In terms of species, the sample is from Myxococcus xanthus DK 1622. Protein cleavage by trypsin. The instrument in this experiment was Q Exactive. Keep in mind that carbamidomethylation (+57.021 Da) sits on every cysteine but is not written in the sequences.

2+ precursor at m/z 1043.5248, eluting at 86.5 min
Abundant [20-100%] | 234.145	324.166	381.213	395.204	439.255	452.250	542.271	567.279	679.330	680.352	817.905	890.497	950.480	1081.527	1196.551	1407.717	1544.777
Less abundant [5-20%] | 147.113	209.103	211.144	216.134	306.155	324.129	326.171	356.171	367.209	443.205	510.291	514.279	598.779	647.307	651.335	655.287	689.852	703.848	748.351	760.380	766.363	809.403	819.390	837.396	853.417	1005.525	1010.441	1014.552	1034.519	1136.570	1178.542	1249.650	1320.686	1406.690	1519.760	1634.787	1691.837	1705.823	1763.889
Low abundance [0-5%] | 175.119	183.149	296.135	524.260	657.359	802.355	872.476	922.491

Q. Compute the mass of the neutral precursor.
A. Taking the proton mass 1.00728 off the m/z and then multiplying by 2 gives 2085.035 Da.

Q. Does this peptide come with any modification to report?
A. No, none.

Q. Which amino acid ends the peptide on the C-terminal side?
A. The residue is lysine (K).

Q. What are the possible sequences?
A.
1) VSHAFHSALMDPILDAFSK: almost certain, 99%

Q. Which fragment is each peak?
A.
- 147.113: y1
- 183.149: internal PI-CO
- 209.103: internal HA
- 211.144: internal PI
- 216.134: y2-H2O
- 234.145: y2
- 296.135: internal SHA
- 306.155: b3-H2O
- 324.166: b3
- 326.171: internal DPI
- 356.171: internal HAF
- 367.209: a4
- 381.213: y3
- 395.204: b4
- 439.255: internal DPIL
- 443.205: internal SHAF
- 452.250: y4
- 510.291: internal PILDA
- 514.279: a5
- 524.260: b5-H2O
- 542.271: b5
- 567.279: y5
- 598.779: b11^2
- 647.307: b12^2
- 651.335: a6
- 657.359: internal PILDAF
- 679.330: b6
- 703.848: b13^2
- 748.351: b7-H2O
- 766.363: b7
- 809.403: a8
- 817.905: b15^2
- 819.390: b8-H2O
- 837.396: b8
- 853.417: b16^2
- 890.497: y8
- 922.491: a9
- 950.480: b9
- 1005.525: y9
- 1034.519: p-H2O^2
- 1081.527: b10
- 1136.570: y10
- 1178.542: b11-H2O
- 1196.551: b11
- 1249.650: y11
- 1320.686: y12
- 1406.690: b13
- 1407.717: y13
- 1519.760: b14
- 1544.777: y14
- 1634.787: b15
- 1691.837: y15
- 1705.823: b16

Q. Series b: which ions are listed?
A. b3, b4, b5, b6, b7, b8, b9, b10, b11, b12, b13, b14, b15 and b16.

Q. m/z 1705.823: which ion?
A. You are looking at b16 at m/z 1705.823, which corresponds to the first 16 residues (VSHAFHSALMDPILDA), charge 1+.

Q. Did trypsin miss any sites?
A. Zero missed sites.

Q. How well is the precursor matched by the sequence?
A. The deviation from the calculated m/z of 1043.5249 is -0.1 ppm.